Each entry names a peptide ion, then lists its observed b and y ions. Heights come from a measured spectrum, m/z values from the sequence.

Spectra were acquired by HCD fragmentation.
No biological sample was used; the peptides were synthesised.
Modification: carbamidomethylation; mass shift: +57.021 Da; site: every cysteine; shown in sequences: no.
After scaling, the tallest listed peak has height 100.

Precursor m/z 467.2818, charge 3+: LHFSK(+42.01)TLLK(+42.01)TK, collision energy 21
531.350; 100 = y(4)
418.266; 36 = y(3)
644.434; 36 = y(5)
378.706; 31 = b(6)(2+)
756.404; 30 = b(6)
745.482; 18 = y(6)
655.356; 13 = b(5)
435.248; 11 = b(7)(2+)
322.721; 10 = y(5)(2+)
869.488; 10 = b(7)
266.179; 9 = y(4)(2+)
248.160; 8 = y(2)
328.182; 8 = b(5)(2+)
251.150; 7 = b(2)
373.245; 4 = y(6)(2+)
398.219; 3 = b(3)
491.790; 3 = b(8)(2+)
147.113; 2 = y(1)
485.251; 2 = b(4)
575.348; 2 = y(9)(2+)
576.842; 2 = b(9)(2+)
458.297; 1 = y(7)(2+)
627.366; 1 = b(10)(2+)
982.572; 1 = b(8)

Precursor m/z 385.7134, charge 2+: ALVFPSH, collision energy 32
340.162; 100 = y(3)
156.077; 95 = y(1)
185.128; 41 = b(2)
243.109; 36 = y(2)
487.230; 33 = y(4)
586.298; 6 = y(5)
284.197; 3 = b(3)

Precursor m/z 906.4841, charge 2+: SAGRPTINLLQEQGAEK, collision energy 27
1023.595; 100 = b(10)
1280.696; 98 = b(12)
1151.653; 84 = b(11)
147.113; 80 = y(1)
372.199; 73 = b(4)
1408.754; 73 = b(13)
404.214; 71 = y(4)
789.374; 65 = y(7)
1440.769; 65 = y(13)
833.431; 64 = b(16)(2+)
532.273; 62 = y(5)
733.392; 60 = b(14)(2+)
661.315; 58 = y(6)
910.510; 56 = b(9)
1536.813; 51 = b(15)
1665.855; 42 = b(16)
797.426; 40 = b(8)
827.450; 35 = y(15)(2+)
902.458; 33 = y(8)
1129.585; 33 = y(10)
683.383; 31 = b(7)
1465.776; 31 = b(14)
276.155; 29 = y(2)
768.910; 24 = b(15)(2+)
1015.542; 22 = y(9)
347.193; 20 = y(3)
720.888; 18 = y(13)(2+)

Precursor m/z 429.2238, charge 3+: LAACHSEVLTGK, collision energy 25
586.790; 100 = y(11)(2+)
551.271; 72 = y(10)(2+)
515.753; 15 = y(9)(2+)
185.128; 13 = b(2)
435.738; 13 = y(8)(2+)
733.409; 8 = y(7)
870.468; 7 = y(8)
305.182; 6 = y(3)
204.134; 5 = y(2)
418.266; 4 = y(4)
517.334; 3 = y(5)
868.398; 3 = b(8)
147.113; 2 = y(1)
646.377; 2 = y(6)

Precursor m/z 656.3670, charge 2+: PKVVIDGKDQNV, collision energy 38
226.155; 100 = b(2)
325.223; 84 = b(3)
775.358; 23 = y(7)
424.292; 21 = b(4)
660.331; 21 = y(6)
888.442; 20 = y(8)
987.511; 18 = y(9)
1086.579; 10 = y(10)
232.129; 7 = y(2)
537.376; 7 = b(5)
603.310; 7 = y(5)
652.403; 6 = b(6)
360.188; 4 = y(3)
1080.605; 4 = b(10)
476.777; 3 = b(9)(2+)
607.841; 3 = y(11)(2+)
475.215; 2 = y(4)
540.806; 2 = b(10)(2+)
118.086; 1 = y(1)

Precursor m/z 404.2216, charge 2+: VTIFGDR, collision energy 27
607.320; 100 = y(5)
494.236; 93 = y(4)
708.367; 49 = y(6)
201.123; 28 = b(2)
347.167; 25 = y(3)
175.119; 14 = y(1)
304.164; 5 = y(5)(2+)

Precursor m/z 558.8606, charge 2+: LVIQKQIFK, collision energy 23
452.784; 100 = y(7)(2+)
904.561; 79 = y(7)
213.160; 46 = b(2)
791.477; 33 = y(6)
502.319; 31 = y(8)(2+)
663.419; 20 = y(5)
823.540; 18 = b(7)
294.181; 16 = y(2)
147.113; 14 = y(1)
970.608; 13 = b(8)
535.324; 11 = y(4)
326.244; 8 = b(3)
710.456; 7 = b(6)
454.302; 5 = b(4)
407.265; 4 = y(3)
396.242; 3 = y(6)(2+)
582.397; 3 = b(5)
1003.630; 2 = y(8)

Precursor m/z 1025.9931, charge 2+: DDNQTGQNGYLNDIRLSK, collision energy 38
616.414; 100 = y(5)
234.145; 40 = y(2)
1178.653; 37 = y(10)
845.484; 34 = y(7)
958.568; 32 = y(8)
345.104; 28 = b(3)
1292.696; 27 = y(11)
503.330; 25 = y(4)
1477.776; 23 = y(13)
231.061; 22 = b(2)
473.163; 17 = b(4)
147.113; 16 = y(1)
574.210; 12 = b(5)
731.441; 11 = y(6)
1121.631; 7 = y(9)
347.229; 6 = y(3)
1578.823; 6 = y(14)
1420.754; 4 = y(12)

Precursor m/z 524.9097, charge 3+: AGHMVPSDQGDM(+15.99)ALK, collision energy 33
496.234; 100 = b(5)
650.318; 56 = y(6)
397.165; 44 = b(4)
266.125; 22 = b(3)
147.113; 19 = y(1)
398.176; 15 = b(8)(2+)
297.152; 12 = y(5)(2+)
593.286; 12 = b(6)
778.376; 10 = y(7)
478.269; 9 = y(4)
260.197; 8 = y(2)
539.248; 8 = y(10)(2+)
680.318; 8 = b(7)
795.345; 8 = b(8)
331.234; 7 = y(3)
893.403; 6 = y(8)
980.435; 4 = y(9)
340.663; 3 = b(7)(2+)
129.066; 2 = b(2)
325.663; 2 = y(6)(2+)
462.206; 1 = b(9)(2+)

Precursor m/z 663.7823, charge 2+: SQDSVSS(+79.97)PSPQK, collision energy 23
810.339; 100 = y(7)
1111.467; 77 = y(10)
216.098; 52 = b(2)
723.307; 30 = y(6)
331.125; 28 = b(3)
996.440; 28 = y(9)
517.225; 24 = b(5)
909.408; 21 = y(8)
418.157; 15 = b(4)
604.257; 12 = b(6)
372.224; 9 = y(3)
147.113; 6 = y(1)
620.266; 6 = y(11)(2+)
1180.452; 4 = b(11)
955.340; 2 = b(9)

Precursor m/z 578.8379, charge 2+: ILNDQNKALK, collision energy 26
930.500; 100 = y(8)
465.754; 61 = y(8)(2+)
522.296; 60 = y(9)(2+)
227.175; 31 = b(2)
147.113; 26 = y(1)
1010.563; 26 = b(9)
816.457; 22 = y(7)
897.479; 15 = b(8)
1043.584; 12 = y(9)
701.430; 11 = y(6)
260.197; 9 = y(2)
331.234; 7 = y(3)
456.245; 7 = b(4)
573.372; 7 = y(5)
341.218; 6 = b(3)

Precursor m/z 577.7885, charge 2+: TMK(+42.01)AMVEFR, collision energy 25
752.376; 100 = y(6)
922.482; 92 = y(7)
461.744; 76 = y(7)(2+)
681.339; 47 = y(5)
403.201; 36 = b(3)
233.095; 22 = b(2)
550.298; 20 = y(4)
527.265; 19 = y(8)(2+)
451.230; 18 = y(3)
474.238; 16 = b(4)
322.187; 14 = y(2)
605.279; 6 = b(5)
175.119; 4 = y(1)
704.347; 4 = b(6)
833.390; 2 = b(7)

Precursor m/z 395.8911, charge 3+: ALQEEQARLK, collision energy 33
744.436; 100 = y(6)
487.335; 98 = y(4)
615.394; 92 = y(5)
873.479; 55 = y(7)
416.298; 35 = y(3)
147.113; 32 = y(1)
185.128; 31 = b(2)
260.197; 13 = y(2)
501.272; 13 = y(8)(2+)
372.722; 11 = y(6)(2+)
437.243; 11 = y(7)(2+)
308.200; 6 = y(5)(2+)
313.187; 2 = b(3)

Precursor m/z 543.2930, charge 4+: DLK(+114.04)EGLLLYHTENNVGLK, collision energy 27
644.338; 100 = y(11)(2+)
700.880; 97 = y(12)(2+)
587.796; 53 = y(10)(2+)
506.265; 40 = y(9)(2+)
648.018; 32 = y(16)(3+)
770.404; 32 = b(6)
785.933; 26 = y(14)(2+)
874.463; 22 = y(8)
927.473; 22 = b(15)(2+)
317.218; 18 = y(3)
229.118; 17 = b(2)
757.422; 17 = y(13)(2+)
147.113; 12 = y(1)
471.256; 12 = b(3)
657.320; 12 = b(5)
467.589; 10 = y(12)(3+)
850.454; 10 = y(15)(2+)
1011.522; 9 = y(9)
883.488; 8 = b(7)
524.291; 7 = y(14)(3+)
505.284; 6 = y(13)(3+)
1012.526; 6 = b(17)(2+)
236.132; 5 = b(3)(2+)
773.415; 5 = y(7)
300.653; 3 = b(4)(2+)
329.164; 3 = b(5)(2+)
416.287; 3 = y(4)
600.299; 3 = b(4)
820.918; 3 = b(13)(2+)
877.939; 3 = b(14)(2+)
1174.585; 3 = y(10)
429.895; 2 = y(11)(3+)